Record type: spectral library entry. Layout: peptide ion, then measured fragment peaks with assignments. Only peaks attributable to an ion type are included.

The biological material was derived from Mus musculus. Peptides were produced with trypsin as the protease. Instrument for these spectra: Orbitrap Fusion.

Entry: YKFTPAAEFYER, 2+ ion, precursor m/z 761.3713
136.076	74	imm. Y
175.119	88	y1
275.141	52	b2-NH3
292.167	244	b2
304.166	81	y2
377.221	42	int(KFT)
421.228	52	b3-H2O
439.236	156	b3
491.739	52	y8++
540.285	115	b4
614.299	60	y4
679.845	85	y11++
752.367	74	p-H2O++
752.868	87	p-NH3++
814.375	45	y6
885.416	72	y7
982.468	999	y8
1083.515	404	y9
1212.568	40	y10-H2O
1230.585	773	y10
Confidence in the match: 0.99

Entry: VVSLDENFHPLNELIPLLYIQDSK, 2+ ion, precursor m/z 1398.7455
211.143	56	int(PL)
234.144	108	y2
324.227	86	int(LIP)
349.171	100	y3
459.219	48	y4-H2O
460.205	59	y4-NH3
477.231	180	y4
487.293	81	int(PLLY)
590.316	193	y5
600.375	57	int(PLLYI)
680.398	45	int(PLNELI)
728.432	46	int(PLLYIQ)
753.378	267	y6
866.462	141	y7
904.443	90	b8
1013.506	198	a9
1024.483	45	b9-NH3
1041.501	464	b9
1059.583	51	y9-NH3
1076.599	999	y9
1142.099	55	y19++
1142.609	84	y19++ isotope
1189.681	111	y10
1251.644	49	b11
1299.674	48	y22++
1300.180	83	y22++ isotope
1302.765	47	y11
1365.687	51	b12
1390.245	170	p-NH3++
1494.717	84	b13
1607.808	164	b14
1703.873	78	b15-NH3
1720.894	668	b15
1755.993	387	y15
1893.047	57	y16
1931.026	47	b17
Confidence in the match: 0.99

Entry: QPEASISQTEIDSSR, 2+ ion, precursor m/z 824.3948
175.119	27	y1
201.087	24	int(EA)
208.108	65	b2-H2O
209.091	43	b2-NH3
338.135	175	b3-NH3
349.183	88	y3
409.172	91	b4-NH3
464.210	57	y4
496.205	70	b5-NH3
577.293	54	y5
696.325	20	b7-NH3
706.336	51	y6
760.366	28	y14++
807.384	142	y7
815.391	999	p-H2O++
918.421	29	y8-NH3
935.444	83	y8
1004.466	27	y9-H2O
1022.476	477	y9
1135.557	118	y10
1222.593	173	y11
1281.591	40	b12-H2O
1293.616	51	y12
1422.669	76	y13
Confidence in the match: 0.99